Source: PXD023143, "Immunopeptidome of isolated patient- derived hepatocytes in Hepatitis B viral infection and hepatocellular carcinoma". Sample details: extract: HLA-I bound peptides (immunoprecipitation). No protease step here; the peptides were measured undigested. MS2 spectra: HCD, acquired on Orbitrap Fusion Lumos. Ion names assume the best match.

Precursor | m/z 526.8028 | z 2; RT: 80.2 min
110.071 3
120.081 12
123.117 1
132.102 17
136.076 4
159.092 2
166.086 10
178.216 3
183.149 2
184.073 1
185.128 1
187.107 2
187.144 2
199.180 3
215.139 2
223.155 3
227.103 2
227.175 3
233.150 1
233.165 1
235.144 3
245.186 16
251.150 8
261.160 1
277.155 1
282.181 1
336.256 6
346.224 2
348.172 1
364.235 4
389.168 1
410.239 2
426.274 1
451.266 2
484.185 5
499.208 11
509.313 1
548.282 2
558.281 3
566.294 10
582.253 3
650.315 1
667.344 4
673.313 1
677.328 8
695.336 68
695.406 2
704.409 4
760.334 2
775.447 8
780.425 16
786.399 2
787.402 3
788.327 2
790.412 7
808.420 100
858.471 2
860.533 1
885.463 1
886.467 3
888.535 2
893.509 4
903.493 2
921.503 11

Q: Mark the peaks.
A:
132.102 → y1 +L
245.186 → y2 +L
251.150 → b2 +HL
364.235 → b3 +L
451.266 → b4 +S
566.294 → b5 +D
695.336 → b6 +E
348.172 → b6^2+
808.420 → b7 +L
921.503 → b8 +L
227.175 → y2-H2O
346.224 → b3-H2O
548.282 → b5-H2O
677.328 → b6-H2O
790.412 → b7-H2O
903.493 → b8-H2O
223.155 → a2
667.344 → a6
780.425 → a7
893.509 → a8
110.071 → imm H

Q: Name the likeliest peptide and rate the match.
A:
#1 HLLSDELLL | very strong

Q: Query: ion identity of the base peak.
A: Ion b7 is the peak at m/z 808.420: the first 7 residues (HLLSDEL), charge 1+.

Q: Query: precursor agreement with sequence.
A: Error in ppm: -0.3 (calculated m/z 526.8030).

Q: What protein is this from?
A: F-box/LRR-repeat protein 3 (FBXL3, Q9UKT7), residues 234 to 242.